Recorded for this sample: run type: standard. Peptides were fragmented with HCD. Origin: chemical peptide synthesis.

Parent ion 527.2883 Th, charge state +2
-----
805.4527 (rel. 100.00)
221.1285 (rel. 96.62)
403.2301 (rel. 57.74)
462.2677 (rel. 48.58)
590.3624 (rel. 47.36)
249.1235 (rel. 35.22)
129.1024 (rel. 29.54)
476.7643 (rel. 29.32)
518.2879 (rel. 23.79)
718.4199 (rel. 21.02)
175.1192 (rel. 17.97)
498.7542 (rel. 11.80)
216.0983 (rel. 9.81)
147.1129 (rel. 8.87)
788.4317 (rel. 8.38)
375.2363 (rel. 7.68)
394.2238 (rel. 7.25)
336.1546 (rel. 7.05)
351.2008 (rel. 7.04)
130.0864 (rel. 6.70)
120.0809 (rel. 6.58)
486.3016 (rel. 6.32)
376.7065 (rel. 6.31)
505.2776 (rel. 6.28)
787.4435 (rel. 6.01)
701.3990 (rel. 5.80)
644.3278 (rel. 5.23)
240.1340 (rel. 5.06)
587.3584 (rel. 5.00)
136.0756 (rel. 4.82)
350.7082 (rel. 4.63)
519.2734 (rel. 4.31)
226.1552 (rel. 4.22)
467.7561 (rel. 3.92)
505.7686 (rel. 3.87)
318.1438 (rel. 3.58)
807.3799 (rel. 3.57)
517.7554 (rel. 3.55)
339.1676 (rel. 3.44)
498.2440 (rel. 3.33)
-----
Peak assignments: y1 +R at 175.12 | y3 +SL at 375.24 | y4 +S at 462.27 | y5 +K at 590.36 | y6 +Q at 718.42 | y7 +S at 805.45 | y7²⁺ at 403.23 | y8²⁺ +F at 476.76 | b2 +TF at 249.12 | b3 +S at 336.15 | y6-NH3 at 701.40 | y6-H2O²⁺ at 350.71 | y6-NH3²⁺ at 351.20 | y7-H2O at 787.44 | y7-NH3 at 788.43 | y7-H2O²⁺ at 394.22 | y8-H2O²⁺ at 467.76 | b3-H2O at 318.14 | a2 at 221.13 | p-H2O²⁺ at 518.29 | internal SQ at 216.10 | immonium F at 120.08
Proposed peptide: TFSQKSSLR
Chance of being right: 0.99
Runners-up: none
Modified residues: none | Chemical formula: C45H76N14O15 | Matched intensity: 82% | Bonds covered: 7 of 8